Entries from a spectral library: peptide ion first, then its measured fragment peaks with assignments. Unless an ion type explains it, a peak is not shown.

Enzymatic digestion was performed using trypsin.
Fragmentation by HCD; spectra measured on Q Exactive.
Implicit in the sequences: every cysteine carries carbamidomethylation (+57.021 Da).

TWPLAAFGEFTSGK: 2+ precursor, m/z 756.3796
120.081,13 (immonium F); 129.102,8 (y(1)-18);
143.081,4 (internal-AA); 147.112,6 (y(1));
159.091,6 (immonium W); 183.149,65 (internal-PL-28);
204.134,5 (y(2)); 211.144,51 (internal-PL);
260.139,95 (a(2)); 282.180,41 (internal-PLA);
288.134,66 (b(2)); 291.166,10 (y(3));
353.218,25 (internal-PLAA); 392.213,11 (y(4));
500.286,8 (internal-PLAAF); 539.283,11 (y(5));
612.816,83 (y(12)^2+); 668.326,6 (y(6));
725.343,42 (y(7)); 872.412,43 (y(8));
943.449,44 (y(9)); 1014.487,79 (y(10));
1127.570,22 (y(11)); 1206.610,4 (y(12)-18);
1224.623,100 (y(12))
Certainty: 0.99

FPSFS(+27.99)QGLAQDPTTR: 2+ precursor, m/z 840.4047
120.081,16 (immonium F); 175.119,15 (y(1));
185.092,6 (internal-PS); 217.133,18 (a(2));
244.092,6 (internal-S(+27.99)Q); 245.128,16 (b(2));
314.148,9 (b(3)-18); 332.159,15 (b(3));
457.240,8 (y(4)-17); 461.220,6 (b(4)-18);
474.267,100 (y(4)); 589.295,15 (y(5));
717.353,18 (y(6)); 766.869,35 (y(14)^2+);
788.387,39 (y(7)); 831.896,11 (parent-17^2+);
901.472,10 (y(8)); 958.495,29 (y(9));
1086.549,10 (y(10)); 1201.580,23 (y(11));
1206.543,19 (b(11)); 1348.649,13 (y(12));
1435.682,27 (y(13))
Certainty: 0.90

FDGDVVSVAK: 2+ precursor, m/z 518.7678
72.082,40 (immonium V); 84.081,13 (immonium K-17);
88.040,9 (immonium D); 120.081,100 (immonium F);
129.102,21 (y(1)-18); 130.086,10 (y(1)-17);
147.113,20 (y(1)); 201.123,19 (y(2)-17);
218.149,8 (y(2)); 235.107,20 (a(2));
263.102,19 (b(2)); 292.129,7 (a(3));
404.250,10 (y(4)); 503.318,8 (y(5));
602.386,7 (y(6)); 774.432,27 (y(8));
889.463,12 (y(9))
Certainty: 0.99

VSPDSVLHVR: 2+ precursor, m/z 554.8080
86.097,36 (immonium L/I); 110.072,6 (immonium H);
157.097,6 (internal-SP-28); 158.091,6 (y(1)-17);
159.113,15 (a(2)); 175.119,25 (y(1));
185.092,10 (internal-SP); 187.108,16 (b(2));
213.087,13 (internal-PD); 274.185,5 (y(2));
355.720,5 (y(6)^2+); 411.246,11 (y(3));
452.753,7 (y(8)-18^2+); 461.759,100 (y(8)^2+);
505.275,26 (y(9)^2+); 524.329,15 (y(4));
623.399,5 (y(5)); 710.432,17 (y(6));
825.457,15 (y(7)); 922.510,22 (y(8))
Certainty: 0.99

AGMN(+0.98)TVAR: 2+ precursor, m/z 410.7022
72.082,100 (immonium V); 74.061,14 (immonium T);
101.071,31 (a(2)); 104.053,88 (immonium M);
129.066,37 (b(2)); 175.119,35 (y(1));
246.155,7 (y(2)); 345.224,13 (y(3));
429.244,7 (y(4)-17); 446.272,40 (y(4));
543.291,13 (y(5)-18); 561.298,56 (y(5));
749.359,9 (y(7))
Certainty: 0.99